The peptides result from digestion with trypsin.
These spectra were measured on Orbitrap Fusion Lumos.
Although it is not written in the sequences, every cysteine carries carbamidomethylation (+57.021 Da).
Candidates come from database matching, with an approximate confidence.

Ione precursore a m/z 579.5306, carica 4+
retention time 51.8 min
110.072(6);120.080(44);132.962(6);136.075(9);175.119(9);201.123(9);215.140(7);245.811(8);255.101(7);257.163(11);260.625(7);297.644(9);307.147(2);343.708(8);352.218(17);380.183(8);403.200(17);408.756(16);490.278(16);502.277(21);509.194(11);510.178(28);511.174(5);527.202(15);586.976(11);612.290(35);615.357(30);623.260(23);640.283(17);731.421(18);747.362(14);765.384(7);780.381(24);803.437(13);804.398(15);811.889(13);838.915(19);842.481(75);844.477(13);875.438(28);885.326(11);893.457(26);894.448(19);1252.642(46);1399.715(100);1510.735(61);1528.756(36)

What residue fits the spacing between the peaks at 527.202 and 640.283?
The separation is 113.081, consistent with leucine or isoleucine (L/I) at residue mass 113.084.

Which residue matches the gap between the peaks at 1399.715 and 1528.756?
The distance between the peaks is 129.041, which fits the residue mass of glutamate (E), 129.043.

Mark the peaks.
110.072: imm. H; 120.080: imm. F; 175.119: y1; 255.101: b4-18(2+); 403.200: y3; 490.278: y9(2+); 502.277: y4; 509.194: b4-18; 510.178: b4-17; 527.202: b4; 612.290: a5; 615.357: y5; 623.260: b5-17; 640.283: b5; 842.481: y8; 1252.642: y12; 1399.715: y13; 1510.735: y14-18; 1528.756: y14

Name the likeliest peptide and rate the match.
QM(+15.99)HNIFEFGTDHGAVLVNNR
Confidence in the match: 99%
Next best: -

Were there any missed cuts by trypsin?
No.

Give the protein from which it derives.
Tyrosine--tRNA ligase (tyrS, Q99TD5), residues 106 to 125.

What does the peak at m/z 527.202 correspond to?
At m/z 527.202: b4, corresponding to the first 4 residues (QMHN), charge 1+.